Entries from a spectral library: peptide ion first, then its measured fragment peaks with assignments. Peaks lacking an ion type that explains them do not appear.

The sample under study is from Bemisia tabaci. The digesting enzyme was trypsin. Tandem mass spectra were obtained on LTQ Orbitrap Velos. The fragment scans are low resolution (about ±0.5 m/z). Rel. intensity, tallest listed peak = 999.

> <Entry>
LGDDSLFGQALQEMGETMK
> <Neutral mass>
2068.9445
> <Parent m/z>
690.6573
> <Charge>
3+
"Product m/z","RelativeIntensity","ion"
"502.90","227","b10^2+"
"508.30","142","y4"
"533.93","211","y9^2+"
"559.37","352","b11^2+"
"565.24","885","y5"
"566.25","262","y5 M+1"
"569.41","164","y10^2+"
"601.20","279","b6"
"623.43","164","b12^2+"
"662.04","999","y12^2+"
"679.04","345","b13-H2O^2+"
"735.58","484","y13^2+"
"748.34","502","b7"
"749.39","188","b7 M+1"
"753.51","365","b14^2+"
"781.94","211","b15^2+"
"825.34","620","y7"
"826.38","321","y7 M+1"
"846.53","168","b16^2+"
"933.36","224","b9"
"934.37","159","b9 M+1"
"953.34","728","y8"
"954.30","283","y8 M+1"
"962.60","168","b18^2+"
"1004.30","592","b10"
"1005.31","290","b10 M+1"
"1117.40","272","b11"
"1118.44","138","b11 M+1"
//
Match probability: 0.99